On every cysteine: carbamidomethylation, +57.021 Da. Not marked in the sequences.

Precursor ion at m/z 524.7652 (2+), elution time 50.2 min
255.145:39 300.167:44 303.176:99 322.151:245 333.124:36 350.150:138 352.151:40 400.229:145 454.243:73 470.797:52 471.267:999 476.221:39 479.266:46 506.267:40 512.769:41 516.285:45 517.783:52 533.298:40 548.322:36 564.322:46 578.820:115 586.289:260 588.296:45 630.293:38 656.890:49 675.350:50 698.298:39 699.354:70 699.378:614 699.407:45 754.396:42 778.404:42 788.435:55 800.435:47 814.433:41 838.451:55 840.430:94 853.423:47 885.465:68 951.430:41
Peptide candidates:
- YWLDPAQR (confident)
Mods: none | Molecular formula: C49H69N13O13 | Calculated mass: 1047.5138 Da | Explained intensity: 60% | Bonds covered: 5 of 7 | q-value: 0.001 | Measured neutral mass: 1047.516 Da | Order not fixed by the main ion series: P5-A6, Q7-R8
Fragment matches: 303.176 y2, 322.151 a2, 350.150 b2, 454.243 y4-NH3, 471.267 y4, 586.289 y5, 699.378 y6, 885.465 y7

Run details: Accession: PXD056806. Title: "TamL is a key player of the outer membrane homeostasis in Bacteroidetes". Biological source: Flavobacterium johnsoniae. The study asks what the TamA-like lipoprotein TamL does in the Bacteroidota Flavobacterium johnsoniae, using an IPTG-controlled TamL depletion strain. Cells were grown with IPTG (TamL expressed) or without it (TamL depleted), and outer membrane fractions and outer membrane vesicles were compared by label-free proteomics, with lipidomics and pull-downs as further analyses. Sample conditions: medium: CYE medium. The digest was prepared with trypsin. Tandem mass spectra were obtained on timsTOF Pro.